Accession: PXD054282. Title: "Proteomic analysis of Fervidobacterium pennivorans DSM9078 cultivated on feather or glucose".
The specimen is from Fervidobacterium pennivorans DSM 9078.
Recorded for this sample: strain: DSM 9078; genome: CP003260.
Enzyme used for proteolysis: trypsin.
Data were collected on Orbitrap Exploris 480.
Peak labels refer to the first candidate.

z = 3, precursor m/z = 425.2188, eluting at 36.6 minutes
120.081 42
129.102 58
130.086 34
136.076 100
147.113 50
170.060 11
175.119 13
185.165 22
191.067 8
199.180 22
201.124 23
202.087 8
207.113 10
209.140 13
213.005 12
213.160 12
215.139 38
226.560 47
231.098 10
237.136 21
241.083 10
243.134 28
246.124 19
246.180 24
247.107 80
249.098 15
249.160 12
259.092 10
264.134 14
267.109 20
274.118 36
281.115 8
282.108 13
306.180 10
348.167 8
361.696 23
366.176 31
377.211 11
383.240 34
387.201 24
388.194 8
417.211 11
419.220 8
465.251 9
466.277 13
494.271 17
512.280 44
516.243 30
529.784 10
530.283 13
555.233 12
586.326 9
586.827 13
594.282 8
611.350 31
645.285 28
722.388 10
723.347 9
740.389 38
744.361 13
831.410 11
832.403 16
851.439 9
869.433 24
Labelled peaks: 147.113 -> y1; 246.180 -> y2; 383.240 -> y3; 512.280 -> y4; 611.350 -> y5; 306.180 -> y5^2; 740.389 -> y6; 869.433 -> y7; 129.102 -> y1-18; 130.086 -> y1-17; 494.271 -> y4-18; 722.388 -> y6-18; 361.696 -> y6-18^2; 274.118 -> b2-18; 387.201 -> b3-18; 516.243 -> b4-18; 645.285 -> b5-18; 744.361 -> b6-18; 264.134 -> a2; 419.220 -> p-18^3; 209.140 -> int HV-28; 215.139 -> int LE-28; 231.098 -> int EE-28; 237.136 -> int HV; 241.083 -> int EE-18; 243.134 -> int LE; 249.098 -> int EH-18; 259.092 -> int EE; 267.109 -> int EH; 348.167 -> int VEH-18; 366.176 -> int VEH; 136.076 -> imm. Y
Call: QYLEEVEHVK (prob. 99%)
Mods: none
Monoisotopic mass: 1272.6350 Da
Share of listed intensity explained: 62%
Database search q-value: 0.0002
Protein: Protein translocase subunit SecA (secA, H9UDU6)
Protein positions: 769-778
Protein's organism: Fervidobacterium pennivorans